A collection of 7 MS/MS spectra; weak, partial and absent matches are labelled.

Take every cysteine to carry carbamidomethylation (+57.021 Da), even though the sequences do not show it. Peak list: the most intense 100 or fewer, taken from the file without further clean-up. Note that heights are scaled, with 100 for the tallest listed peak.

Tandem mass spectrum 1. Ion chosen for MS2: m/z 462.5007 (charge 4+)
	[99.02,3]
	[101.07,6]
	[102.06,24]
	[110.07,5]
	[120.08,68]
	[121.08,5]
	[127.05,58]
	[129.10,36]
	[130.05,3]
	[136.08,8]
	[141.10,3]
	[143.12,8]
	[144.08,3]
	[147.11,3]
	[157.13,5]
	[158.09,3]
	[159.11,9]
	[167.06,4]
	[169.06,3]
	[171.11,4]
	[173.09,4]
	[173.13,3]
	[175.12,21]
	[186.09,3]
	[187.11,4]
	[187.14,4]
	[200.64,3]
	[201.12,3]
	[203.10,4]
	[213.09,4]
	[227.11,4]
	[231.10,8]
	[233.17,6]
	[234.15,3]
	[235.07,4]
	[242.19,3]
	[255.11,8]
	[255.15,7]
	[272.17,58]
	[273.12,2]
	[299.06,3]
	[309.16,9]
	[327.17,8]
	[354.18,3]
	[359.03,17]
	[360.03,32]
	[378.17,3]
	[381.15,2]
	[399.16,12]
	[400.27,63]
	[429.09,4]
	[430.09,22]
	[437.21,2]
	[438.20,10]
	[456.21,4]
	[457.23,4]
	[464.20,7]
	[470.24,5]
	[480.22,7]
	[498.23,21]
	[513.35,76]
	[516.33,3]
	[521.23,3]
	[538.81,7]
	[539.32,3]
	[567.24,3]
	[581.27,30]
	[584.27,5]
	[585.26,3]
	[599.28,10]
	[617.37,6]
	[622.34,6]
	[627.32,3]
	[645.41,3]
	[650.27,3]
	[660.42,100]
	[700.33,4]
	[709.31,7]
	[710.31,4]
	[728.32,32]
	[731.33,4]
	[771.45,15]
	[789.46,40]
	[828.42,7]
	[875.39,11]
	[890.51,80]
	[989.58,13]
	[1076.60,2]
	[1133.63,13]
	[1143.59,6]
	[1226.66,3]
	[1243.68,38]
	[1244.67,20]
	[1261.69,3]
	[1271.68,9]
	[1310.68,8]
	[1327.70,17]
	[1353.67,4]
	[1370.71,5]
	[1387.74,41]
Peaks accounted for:
* 110.07 = immonium H
* 129.10 = a1 or y1-H2O
* 147.11 = y1
* 159.11 = immonium W
* 242.19 = a2
* 430.09 = y3
* 498.23 = b4
* 581.27 = b10^2+
* 789.46 = y14^2+
Candidates: {"RILDDAPEHIISGPWK": "about even, 50%"}
Observed mass: 1845.974 Da

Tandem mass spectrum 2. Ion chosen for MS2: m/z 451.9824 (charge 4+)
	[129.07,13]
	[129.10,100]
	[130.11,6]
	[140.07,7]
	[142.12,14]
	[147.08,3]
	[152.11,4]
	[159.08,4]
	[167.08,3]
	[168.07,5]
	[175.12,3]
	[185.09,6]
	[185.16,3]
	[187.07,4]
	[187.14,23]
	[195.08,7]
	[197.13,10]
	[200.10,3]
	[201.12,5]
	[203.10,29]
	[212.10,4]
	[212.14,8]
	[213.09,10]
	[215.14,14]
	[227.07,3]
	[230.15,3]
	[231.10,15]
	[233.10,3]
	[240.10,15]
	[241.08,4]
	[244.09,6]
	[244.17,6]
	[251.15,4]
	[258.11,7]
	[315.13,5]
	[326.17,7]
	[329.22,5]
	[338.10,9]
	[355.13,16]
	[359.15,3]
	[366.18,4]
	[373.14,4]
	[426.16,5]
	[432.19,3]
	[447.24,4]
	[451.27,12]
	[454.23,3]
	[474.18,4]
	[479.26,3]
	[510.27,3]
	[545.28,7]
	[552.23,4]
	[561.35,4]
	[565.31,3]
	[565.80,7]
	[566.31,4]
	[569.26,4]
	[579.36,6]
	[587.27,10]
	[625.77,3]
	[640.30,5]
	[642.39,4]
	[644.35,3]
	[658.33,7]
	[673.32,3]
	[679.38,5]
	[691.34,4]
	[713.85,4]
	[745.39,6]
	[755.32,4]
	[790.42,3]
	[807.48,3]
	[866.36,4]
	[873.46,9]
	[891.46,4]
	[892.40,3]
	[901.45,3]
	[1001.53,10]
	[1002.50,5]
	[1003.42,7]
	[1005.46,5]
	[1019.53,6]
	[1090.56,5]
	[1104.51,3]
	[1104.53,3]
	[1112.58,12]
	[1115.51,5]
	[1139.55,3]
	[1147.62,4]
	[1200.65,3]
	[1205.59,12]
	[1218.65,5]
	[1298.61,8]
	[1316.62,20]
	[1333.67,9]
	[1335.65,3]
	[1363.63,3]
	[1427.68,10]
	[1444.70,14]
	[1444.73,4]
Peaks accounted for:
* 175.12 = y1
* 187.14 = b3^2+ or y3^2+
* 230.15 = a2
* 240.10 = b2-H2O
* 258.11 = b2
* 355.13 = b3-H2O or y3-H2O
* 552.23 = b10^2+
* 587.27 = y5
* 640.30 = b6-NH3
* 1218.65 = b11
* 1316.62 = b12-NH3
* 1333.67 = b12
Candidates: {"EKDGNIAIDFDDVVVR": "almost certain, 99%"}
Modified residues: none; Observed mass: 1803.900 Da

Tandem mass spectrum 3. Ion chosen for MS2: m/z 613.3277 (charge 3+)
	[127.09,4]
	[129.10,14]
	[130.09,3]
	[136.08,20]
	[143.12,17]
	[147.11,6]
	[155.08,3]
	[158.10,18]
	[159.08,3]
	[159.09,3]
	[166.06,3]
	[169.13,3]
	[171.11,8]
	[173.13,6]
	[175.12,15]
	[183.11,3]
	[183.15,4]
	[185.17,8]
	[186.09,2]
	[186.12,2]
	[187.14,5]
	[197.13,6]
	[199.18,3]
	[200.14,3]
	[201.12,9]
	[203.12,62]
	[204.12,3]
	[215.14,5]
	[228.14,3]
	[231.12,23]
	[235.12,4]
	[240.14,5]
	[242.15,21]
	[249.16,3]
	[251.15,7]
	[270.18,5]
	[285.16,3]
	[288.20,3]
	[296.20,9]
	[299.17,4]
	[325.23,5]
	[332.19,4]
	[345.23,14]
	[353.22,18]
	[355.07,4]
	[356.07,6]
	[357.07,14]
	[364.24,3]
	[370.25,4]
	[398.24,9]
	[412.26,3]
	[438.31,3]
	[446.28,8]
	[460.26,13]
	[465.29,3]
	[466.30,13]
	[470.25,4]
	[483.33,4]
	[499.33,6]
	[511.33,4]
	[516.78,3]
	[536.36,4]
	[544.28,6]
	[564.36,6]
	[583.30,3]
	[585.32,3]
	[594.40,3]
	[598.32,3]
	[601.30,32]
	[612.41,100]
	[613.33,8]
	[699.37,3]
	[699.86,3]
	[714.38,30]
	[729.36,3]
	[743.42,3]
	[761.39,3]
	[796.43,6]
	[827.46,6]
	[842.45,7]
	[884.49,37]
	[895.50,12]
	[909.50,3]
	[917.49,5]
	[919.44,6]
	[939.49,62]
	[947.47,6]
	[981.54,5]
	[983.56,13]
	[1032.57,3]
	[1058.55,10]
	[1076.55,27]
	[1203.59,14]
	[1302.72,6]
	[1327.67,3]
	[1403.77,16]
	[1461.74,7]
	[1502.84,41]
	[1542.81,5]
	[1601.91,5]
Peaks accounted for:
* 129.10 = y1-H2O
* 147.11 = y1
* 242.15 = b2
* 325.23 = y5^2+
* 355.07 = b3
* 357.07 = b6^2+
* 370.25 = y3-H2O
* 465.29 = b8^2+
* 470.25 = b4
* 598.32 = b5
* 842.45 = b7
* 909.50 = y7
* 1058.55 = b9-H2O
* 1076.55 = b9
Candidates: {"KLLDQDESFINFLQK": "highly likely, 90%"}
Modified residues: none; Observed mass: 1836.961 Da

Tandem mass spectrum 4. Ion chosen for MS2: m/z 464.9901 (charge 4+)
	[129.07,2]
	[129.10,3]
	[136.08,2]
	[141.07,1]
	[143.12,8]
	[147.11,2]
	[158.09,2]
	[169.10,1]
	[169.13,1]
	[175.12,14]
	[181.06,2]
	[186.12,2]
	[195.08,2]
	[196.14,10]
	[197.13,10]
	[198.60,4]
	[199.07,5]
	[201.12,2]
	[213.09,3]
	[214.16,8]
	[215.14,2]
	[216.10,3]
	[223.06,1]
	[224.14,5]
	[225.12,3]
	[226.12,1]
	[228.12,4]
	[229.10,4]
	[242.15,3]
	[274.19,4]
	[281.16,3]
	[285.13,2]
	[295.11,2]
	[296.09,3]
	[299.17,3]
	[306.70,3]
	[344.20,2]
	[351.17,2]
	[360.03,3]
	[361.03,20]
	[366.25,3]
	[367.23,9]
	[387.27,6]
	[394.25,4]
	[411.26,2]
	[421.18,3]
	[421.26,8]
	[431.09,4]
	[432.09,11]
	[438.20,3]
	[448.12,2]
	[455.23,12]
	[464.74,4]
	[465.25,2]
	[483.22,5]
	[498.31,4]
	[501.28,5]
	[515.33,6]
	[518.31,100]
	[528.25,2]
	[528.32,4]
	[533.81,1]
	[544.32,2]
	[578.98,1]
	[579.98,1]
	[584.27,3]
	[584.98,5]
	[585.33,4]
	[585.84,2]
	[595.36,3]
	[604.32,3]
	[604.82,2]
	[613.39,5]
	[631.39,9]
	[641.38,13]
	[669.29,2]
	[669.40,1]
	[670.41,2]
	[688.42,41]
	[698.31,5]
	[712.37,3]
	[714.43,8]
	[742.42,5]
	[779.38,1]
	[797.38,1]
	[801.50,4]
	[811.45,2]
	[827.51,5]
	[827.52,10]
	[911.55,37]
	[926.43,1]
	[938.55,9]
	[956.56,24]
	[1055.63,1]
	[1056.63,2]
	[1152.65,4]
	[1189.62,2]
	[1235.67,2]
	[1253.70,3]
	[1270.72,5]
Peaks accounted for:
* 136.08 = immonium Y
* 175.12 = y1
* 274.19 = a2
* 431.09 = b3
* 518.31 = b4
* 585.33 = y9^2+
* 613.39 = b5-H2O
* 631.39 = b5
* 641.38 = y4
* 688.42 = b6
* 742.42 = y5
* 801.50 = b7
* 1056.63 = y8
Candidates: {"DWESLGISRATFYRR": "almost certain, 99%"}
Modified residues: none; Observed mass: 1855.931 Da

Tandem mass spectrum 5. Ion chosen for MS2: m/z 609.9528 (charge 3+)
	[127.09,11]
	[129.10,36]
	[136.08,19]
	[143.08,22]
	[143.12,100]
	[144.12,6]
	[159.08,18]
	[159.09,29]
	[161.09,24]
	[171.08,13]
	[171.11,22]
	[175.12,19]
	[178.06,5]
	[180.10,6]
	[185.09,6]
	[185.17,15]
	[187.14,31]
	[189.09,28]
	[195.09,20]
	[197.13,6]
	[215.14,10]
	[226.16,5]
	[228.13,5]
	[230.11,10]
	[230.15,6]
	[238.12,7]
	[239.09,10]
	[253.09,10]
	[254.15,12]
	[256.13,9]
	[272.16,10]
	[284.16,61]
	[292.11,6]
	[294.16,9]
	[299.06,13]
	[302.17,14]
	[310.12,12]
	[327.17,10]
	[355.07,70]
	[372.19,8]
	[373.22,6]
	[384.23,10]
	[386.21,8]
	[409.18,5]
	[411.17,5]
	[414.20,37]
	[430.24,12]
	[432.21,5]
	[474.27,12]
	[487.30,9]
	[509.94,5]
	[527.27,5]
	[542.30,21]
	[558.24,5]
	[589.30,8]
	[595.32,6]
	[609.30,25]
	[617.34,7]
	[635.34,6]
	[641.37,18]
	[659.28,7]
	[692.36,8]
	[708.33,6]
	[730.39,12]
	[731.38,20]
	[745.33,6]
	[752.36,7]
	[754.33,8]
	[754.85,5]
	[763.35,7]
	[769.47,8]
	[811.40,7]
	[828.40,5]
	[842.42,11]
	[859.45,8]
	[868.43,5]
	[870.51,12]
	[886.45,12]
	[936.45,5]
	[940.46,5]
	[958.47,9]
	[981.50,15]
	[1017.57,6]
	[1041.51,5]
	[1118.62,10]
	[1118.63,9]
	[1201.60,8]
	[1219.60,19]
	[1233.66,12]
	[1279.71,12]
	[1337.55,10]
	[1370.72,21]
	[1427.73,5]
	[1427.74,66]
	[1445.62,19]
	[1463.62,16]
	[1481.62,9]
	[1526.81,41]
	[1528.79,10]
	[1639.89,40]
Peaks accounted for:
* 136.08 = immonium Y
* 159.09 = immonium W
* 175.12 = y1
* 187.14 = b2
* 355.07 = b3-H2O or y6^2+
* 386.21 = y9^3+
* 409.18 = y3
* 474.27 = b12^3+
* 487.30 = b4
* 595.32 = y5
* 617.34 = b10^2+
* 708.33 = y6
* 811.40 = b7-H2O
* 940.46 = b8-NH3
* 1233.66 = b10
Candidates: {"DAWNDARKYIADSM[Oxidation]R": "highly likely, 95%"}
Modified residues: oxidation on M14; Observed mass: 1826.837 Da

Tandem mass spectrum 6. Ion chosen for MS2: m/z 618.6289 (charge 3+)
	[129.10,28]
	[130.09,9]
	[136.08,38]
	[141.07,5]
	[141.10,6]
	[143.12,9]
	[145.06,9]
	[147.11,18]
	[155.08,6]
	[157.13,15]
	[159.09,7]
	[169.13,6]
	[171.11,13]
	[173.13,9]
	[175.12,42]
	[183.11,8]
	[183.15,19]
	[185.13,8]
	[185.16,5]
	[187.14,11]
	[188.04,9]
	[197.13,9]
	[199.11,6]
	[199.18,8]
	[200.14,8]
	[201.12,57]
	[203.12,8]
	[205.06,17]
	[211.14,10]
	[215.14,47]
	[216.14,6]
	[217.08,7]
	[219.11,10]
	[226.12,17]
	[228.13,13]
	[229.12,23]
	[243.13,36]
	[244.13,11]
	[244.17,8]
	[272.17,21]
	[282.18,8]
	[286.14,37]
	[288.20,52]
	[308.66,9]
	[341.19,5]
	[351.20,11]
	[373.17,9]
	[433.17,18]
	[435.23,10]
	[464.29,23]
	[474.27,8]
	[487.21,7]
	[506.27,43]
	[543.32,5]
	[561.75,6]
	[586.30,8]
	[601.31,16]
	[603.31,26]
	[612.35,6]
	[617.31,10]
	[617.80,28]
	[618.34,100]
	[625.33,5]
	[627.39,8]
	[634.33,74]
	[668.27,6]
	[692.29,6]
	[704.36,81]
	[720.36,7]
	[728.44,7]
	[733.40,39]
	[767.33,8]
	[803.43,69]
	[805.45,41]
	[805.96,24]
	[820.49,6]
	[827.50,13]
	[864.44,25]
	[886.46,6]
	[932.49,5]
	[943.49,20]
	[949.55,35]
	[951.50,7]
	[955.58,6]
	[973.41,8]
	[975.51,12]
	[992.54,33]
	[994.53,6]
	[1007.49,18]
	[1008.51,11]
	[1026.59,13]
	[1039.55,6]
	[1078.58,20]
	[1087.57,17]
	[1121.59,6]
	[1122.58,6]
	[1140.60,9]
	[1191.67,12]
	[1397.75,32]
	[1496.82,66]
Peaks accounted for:
* 129.10 = y1-H2O
* 136.08 = immonium Y
* 147.11 = y1
* 487.21 = b4
* 733.40 = b6
Candidates: {"QTTRVM[Oxidation]GEGYEPNVEK": "about even, 40%", "ADSAMSGELKPVMNEFK": "less likely, 20%"}
More than one peptide fits the precursor and some of the fragments.
Observed mass: 1852.865 Da

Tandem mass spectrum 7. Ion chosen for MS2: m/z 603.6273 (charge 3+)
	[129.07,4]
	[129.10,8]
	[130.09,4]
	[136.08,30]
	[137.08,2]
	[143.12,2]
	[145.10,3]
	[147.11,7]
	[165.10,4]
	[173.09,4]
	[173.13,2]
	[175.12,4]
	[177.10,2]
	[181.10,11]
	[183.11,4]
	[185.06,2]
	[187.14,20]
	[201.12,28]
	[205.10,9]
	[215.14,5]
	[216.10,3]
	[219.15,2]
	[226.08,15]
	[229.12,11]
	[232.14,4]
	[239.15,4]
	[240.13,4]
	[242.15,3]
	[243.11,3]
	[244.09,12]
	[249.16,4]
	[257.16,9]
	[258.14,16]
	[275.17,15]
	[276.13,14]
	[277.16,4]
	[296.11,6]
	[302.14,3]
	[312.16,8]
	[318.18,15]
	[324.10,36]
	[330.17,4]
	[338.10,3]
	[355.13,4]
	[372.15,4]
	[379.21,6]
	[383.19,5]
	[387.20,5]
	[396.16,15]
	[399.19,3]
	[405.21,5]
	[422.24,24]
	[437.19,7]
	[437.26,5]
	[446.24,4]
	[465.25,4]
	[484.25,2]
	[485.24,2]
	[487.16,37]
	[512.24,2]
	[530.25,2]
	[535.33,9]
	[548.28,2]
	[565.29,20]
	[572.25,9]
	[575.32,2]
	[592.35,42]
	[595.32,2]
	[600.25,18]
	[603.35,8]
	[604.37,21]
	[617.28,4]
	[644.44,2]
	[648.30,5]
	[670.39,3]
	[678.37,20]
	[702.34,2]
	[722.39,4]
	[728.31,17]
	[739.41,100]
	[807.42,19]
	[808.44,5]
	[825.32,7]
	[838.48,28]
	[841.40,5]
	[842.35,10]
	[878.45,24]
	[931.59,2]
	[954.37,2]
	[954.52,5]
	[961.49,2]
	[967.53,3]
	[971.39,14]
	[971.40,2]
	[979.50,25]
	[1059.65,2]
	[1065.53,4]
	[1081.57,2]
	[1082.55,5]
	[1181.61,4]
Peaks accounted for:
* 175.12 = y1
* 229.12 = a2
* 239.15 = b2-H2O
* 257.16 = b2
* 258.14 = y2-H2O or b4^2+
* 387.20 = y3-H2O
* 405.21 = y3
* 487.16 = a4
* 600.25 = a5
* 838.48 = y7
* 842.35 = b7
* 967.53 = y8
* 971.39 = b8
* 1181.61 = y10
Candidates: {"QQEELLTEFAQSETR": "highly likely, 90%"}
Modified residues: none; Observed mass: 1807.860 Da

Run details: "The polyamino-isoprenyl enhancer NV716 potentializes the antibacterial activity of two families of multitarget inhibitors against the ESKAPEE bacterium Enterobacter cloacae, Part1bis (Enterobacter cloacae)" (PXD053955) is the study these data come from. The sample under study is from Enterobacter cloacae. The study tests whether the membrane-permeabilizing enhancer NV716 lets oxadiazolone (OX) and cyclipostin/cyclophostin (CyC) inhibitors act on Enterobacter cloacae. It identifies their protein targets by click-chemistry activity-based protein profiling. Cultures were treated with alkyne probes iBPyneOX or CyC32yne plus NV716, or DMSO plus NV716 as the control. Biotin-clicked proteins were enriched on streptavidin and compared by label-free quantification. Proteins were digested with trypsin. The peptides were measured on Q Exactive Plus. Fragment masses are of low resolution, good to about 0.5 m/z.